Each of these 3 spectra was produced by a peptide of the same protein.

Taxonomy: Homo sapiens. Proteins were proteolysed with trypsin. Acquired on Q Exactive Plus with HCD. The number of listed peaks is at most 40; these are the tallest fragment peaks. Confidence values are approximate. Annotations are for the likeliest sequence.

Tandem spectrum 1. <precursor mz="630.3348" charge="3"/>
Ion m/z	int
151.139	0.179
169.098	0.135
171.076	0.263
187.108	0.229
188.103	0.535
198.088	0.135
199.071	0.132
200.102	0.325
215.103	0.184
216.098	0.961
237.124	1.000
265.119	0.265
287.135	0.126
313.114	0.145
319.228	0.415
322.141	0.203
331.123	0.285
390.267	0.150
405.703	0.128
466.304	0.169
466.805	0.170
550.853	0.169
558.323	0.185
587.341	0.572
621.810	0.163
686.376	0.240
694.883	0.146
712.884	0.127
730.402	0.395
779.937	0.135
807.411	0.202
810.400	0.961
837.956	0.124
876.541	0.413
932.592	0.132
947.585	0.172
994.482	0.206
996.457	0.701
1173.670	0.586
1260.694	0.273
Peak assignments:
ion	m/z
y1 +K(+4.03)	151.14
y3 +PA	319.23
y4 +A	390.27
y8	876.54
y9 +A	947.59
y11 +PE	1173.67
y11^2	587.34
y12 +S	1260.69
y13^2 +Q	694.88
y14^2 +A	730.40
y15^2 +V	779.94
b2 +NT	216.10
b3 +D	331.12
b12^2	621.81
y13-NH3^2	686.38
b2-H2O	198.09
b2-NH3	199.07
b3-H2O	313.11
a2	188.10
internal-AP	169.10
internal-DV-CO	187.11
internal-AQ	200.10
internal-DV	215.10
internal-AQS	287.14
internal-PK(+4.03)QEA	558.32
Best hit: NTDVAQSPEAPK(+4.03)QEAPAK(+4.03)
Match confidence: firm, 99%

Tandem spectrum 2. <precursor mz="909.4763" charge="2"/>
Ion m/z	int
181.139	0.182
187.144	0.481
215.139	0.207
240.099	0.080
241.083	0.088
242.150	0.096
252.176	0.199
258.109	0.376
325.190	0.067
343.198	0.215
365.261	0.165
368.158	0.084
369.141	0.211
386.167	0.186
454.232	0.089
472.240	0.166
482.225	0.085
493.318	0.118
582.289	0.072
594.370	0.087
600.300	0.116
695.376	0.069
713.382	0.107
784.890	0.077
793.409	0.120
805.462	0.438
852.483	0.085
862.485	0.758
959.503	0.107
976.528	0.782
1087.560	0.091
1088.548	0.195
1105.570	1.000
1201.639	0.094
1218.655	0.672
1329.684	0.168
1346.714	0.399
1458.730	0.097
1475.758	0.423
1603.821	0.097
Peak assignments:
ion	m/z
y1 +R(+6.02)	181.14
y2 +A	252.18
y3 +L	365.26
y4 +Q	493.32
y5 +T	594.37
y7 +PN	805.46
y8 +G	862.49
y9 +N	976.53
y10 +E	1105.57
y11 +L	1218.66
y12 +Q	1346.71
y13 +E	1475.76
y14 +Q	1603.82
b2 +TL	215.14
b3 +Q	343.20
b4 +E	472.24
b5 +Q	600.30
b6 +L	713.38
y9-NH3	959.50
y10-H2O	1087.56
y10-NH3	1088.55
y11-NH3	1201.64
y12-NH3	1329.68
y13-NH3	1458.73
y14-H2O^2	793.41
b3-H2O	325.19
b4-H2O	454.23
b5-H2O	582.29
b6-H2O	695.38
a2	187.14
internal-QE-H2O	240.10
internal-LQ	242.15
internal-QE	258.11
internal-QEQ-H2O	368.16
internal-QEQ	386.17
Best hit: TLQEQLENGPNTQLAR(+6.02)
Match confidence: firm, 99%

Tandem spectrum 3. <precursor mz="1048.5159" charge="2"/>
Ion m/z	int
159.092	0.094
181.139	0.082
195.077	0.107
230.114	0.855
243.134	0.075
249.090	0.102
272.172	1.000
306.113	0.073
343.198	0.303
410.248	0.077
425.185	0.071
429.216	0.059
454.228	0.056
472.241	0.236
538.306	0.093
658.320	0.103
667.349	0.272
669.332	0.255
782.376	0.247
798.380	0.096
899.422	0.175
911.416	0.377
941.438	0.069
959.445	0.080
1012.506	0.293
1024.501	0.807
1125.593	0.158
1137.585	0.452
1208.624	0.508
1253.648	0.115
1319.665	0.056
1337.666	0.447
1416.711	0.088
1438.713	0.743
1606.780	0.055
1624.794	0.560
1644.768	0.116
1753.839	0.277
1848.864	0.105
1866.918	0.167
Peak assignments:
ion	m/z
y1 +R(+6.02)	181.14
y3 +TQ	410.25
y4 +Q	538.31
y5 +E	667.35
y6 +D	782.38
y7 +E	911.42
y8 +L	1024.50
y9 +I	1137.59
y10 +A	1208.62
y11 +E	1337.67
y11^2	669.33
y12 +T	1438.71
y13 +W	1624.79
y14 +E	1753.84
y15 +L	1866.92
b2 +TQ	230.11
b3 +L	343.20
b4 +E	472.24
b5 +W	658.32
b8 +TEA	959.45
y11-H2O	1319.67
y13-H2O	1606.78
b4-H2O	454.23
b8-H2O	941.44
internal-LE	243.13
internal-LEW	429.22
imm W	159.09
Best hit: TQLEWTEAILEDEQTQR(+6.02)
Match confidence: firm, 99%

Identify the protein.
Ribosome-binding protein 1 (RRBP1, Q9P2E9).

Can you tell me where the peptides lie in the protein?
NTDVAQSPEAPKQEAPAK (609-626), TLQEQLENGPNTQLAR (782-797), TQLEWTEAILEDEQTQR (1292-1308).

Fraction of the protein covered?
The coverage comes to 51 of 1410 residues, or 4%.